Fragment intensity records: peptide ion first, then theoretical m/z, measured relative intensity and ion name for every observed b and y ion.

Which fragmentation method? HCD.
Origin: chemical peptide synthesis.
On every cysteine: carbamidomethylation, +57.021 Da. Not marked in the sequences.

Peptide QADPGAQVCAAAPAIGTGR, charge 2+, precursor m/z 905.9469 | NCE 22
* 175.119 1 "y1"
* 200.103 2 "b2"
* 232.140 2 "y2"
* 315.130 6 "b3"
* 333.188 2 "y3"
* 390.210 15 "y4"
* 412.183 1 "b4"
* 469.204 2 "b5"
* 503.294 4 "y5"
* 540.241 8 "b6"
* 574.331 1 "y6"
* 636.330 2 "y13 2+"
* 668.300 8 "b7"
* 671.383 43 "y7"
* 742.421 19 "y8"
* 748.886 100 "y16 2+"
* 767.368 11 "b8"
* 806.399 23 "y17 2+"
* 813.458 9 "y9"
* 841.918 1 "y18 2+"
* 884.495 8 "y10"
* 927.399 3 "b9"
* 998.436 4 "b10"
* 1044.526 24 "y11"
* 1069.473 8 "b11"
* 1140.510 17 "b12"
* 1143.594 14 "y12"
* 1271.652 12 "y13"
* 1308.600 1 "b14"
* 1342.690 2 "y14"
* 1399.711 1 "y15"
* 1421.684 5 "b15"
* 1478.706 1 "b16"
* 1496.764 11 "y16"
* 1611.791 2 "y17"

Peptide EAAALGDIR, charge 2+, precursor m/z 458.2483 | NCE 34
* 175.119 9 "y1"
* 201.087 12 "b2"
* 272.124 8 "b3"
* 287.171 2 "y5 2+"
* 288.203 100 "y2"
* 322.690 1 "y6 2+"
* 343.161 2 "b4"
* 403.230 3 "y3"
* 460.251 37 "y4"
* 573.336 34 "y5"
* 644.373 22 "y6"
* 715.410 22 "y7"
* 786.447 2 "y8"

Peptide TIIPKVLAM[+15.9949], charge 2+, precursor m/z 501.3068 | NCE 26
* 166.053 5 "y1"
* 215.139 64 "b2"
* 237.090 3 "y2"
* 328.223 12 "b3"
* 337.699 8 "y6 2+"
* 350.174 2 "y3"
* 394.241 18 "y7 2+"
* 449.243 2 "y4"
* 577.338 2 "y5"
* 652.439 1 "b6"
* 674.391 100 "y6"
* 765.523 1 "b7"
* 787.475 45 "y7"
* 836.560 2 "b8"
* 900.559 1 "y8"

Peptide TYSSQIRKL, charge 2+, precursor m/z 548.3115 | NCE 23
* 260.197 5 "y2"
* 265.118 31 "b2"
* 416.256 38 "y7 2+"
* 482.764 18 "b8 2+"
* 497.788 8 "y8 2+"
* 529.382 11 "y4"
* 744.473 21 "y6"
* 831.505 100 "y7"

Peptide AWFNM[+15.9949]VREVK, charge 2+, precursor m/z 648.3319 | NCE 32
* 147.113 28 "y1"
* 246.181 26 "y2"
* 258.124 100 "b2"
* 375.224 3 "y3"
* 389.218 1 "y6 2+"
* 405.192 6 "b3"
* 446.239 5 "y7 2+"
* 461.224 2 "b7 2+"
* 519.235 2 "b4"
* 519.774 34 "y8 2+"
* 525.745 6 "b8 2+"
* 531.325 15 "y4"
* 575.279 1 "b9 2+"
* 612.813 18 "y9 2+"
* 630.393 15 "y5"
* 666.270 2 "b5"
* 777.429 11 "y6"
* 891.472 40 "y7"
* 921.440 3 "b7"
* 1038.540 62 "y8"
* 1050.483 16 "b8"
* 1149.551 9 "b9"

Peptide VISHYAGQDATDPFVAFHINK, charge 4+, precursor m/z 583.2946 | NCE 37
* 147.113 21 "y1"
* 213.160 28 "b2"
* 261.156 37 "y2"
* 329.687 4 "y5 2+"
* 358.203 8 "y9 3+"
* 365.206 10 "y6 2+"
* 374.240 28 "y3"
* 414.740 7 "y7 2+"
* 437.251 19 "b4"
* 486.233 8 "b9 2+"
* 488.274 3 "y8 2+"
* 511.299 53 "y4"
* 536.801 58 "y9 2+"
* 600.314 25 "b5"
* 658.367 36 "y5"
* 671.351 37 "b6"
* 728.373 23 "b7"
* 729.404 100 "y6"
* 828.473 71 "y7"
* 856.431 9 "b8"
* 971.458 22 "b9"
* 975.541 37 "y8"
* 1042.495 5 "b10"
* 1072.594 45 "y9"
* 1187.621 6 "y10"
* 1258.570 3 "b12"

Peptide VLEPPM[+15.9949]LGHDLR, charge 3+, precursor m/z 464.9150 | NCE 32
* 175.119 11 "y1"
* 213.160 39 "b2"
* 270.648 1 "y4 2+"
* 288.203 100 "y2"
* 299.159 1 "y5 2+"
* 342.202 3 "b3"
* 355.701 2 "y6 2+"
* 403.230 7 "y3"
* 429.219 7 "y7 2+"
* 477.745 44 "y8 2+"
* 526.271 79 "y9 2+"
* 540.289 8 "y4"
* 597.310 35 "y5"
* 683.343 1 "b6"
* 710.394 21 "y6"
* 857.430 7 "y7"
* 954.483 19 "y8"
* 1051.535 3 "y9"

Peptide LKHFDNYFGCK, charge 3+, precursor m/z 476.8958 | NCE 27
* 147.113 25 "y1"
* 242.186 4 "b2"
* 256.120 11 "y4 2+"
* 307.143 8 "y2"
* 321.174 14 "b5 2+"
* 337.652 8 "y5 2+"
* 364.165 62 "y3"
* 378.195 6 "b6 2+"
* 379.245 4 "b3"
* 459.727 15 "b7 2+"
* 511.233 100 "y4"
* 533.261 3 "b8 2+"
* 594.251 17 "y9 2+"
* 641.341 11 "b5"
* 658.298 14 "y10 2+"
* 674.297 17 "y5"
* 755.383 9 "b6"
* 788.340 10 "y6"
* 918.447 7 "b7"

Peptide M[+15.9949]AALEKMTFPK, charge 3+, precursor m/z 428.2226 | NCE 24
* 147.113 51 "y1"
* 219.080 32 "b2"
* 244.166 83 "y2"
* 290.117 11 "b3"
* 312.165 23 "y5 2+"
* 376.212 26 "y6 2+"
* 391.234 27 "y3"
* 403.201 8 "b4"
* 440.733 28 "y7 2+"
* 492.282 68 "y4"
* 497.276 53 "y8 2+"
* 532.794 100 "y9 2+"
* 568.313 88 "y10 2+"
* 623.322 54 "y5"
* 751.417 16 "y6"
* 880.460 12 "y7"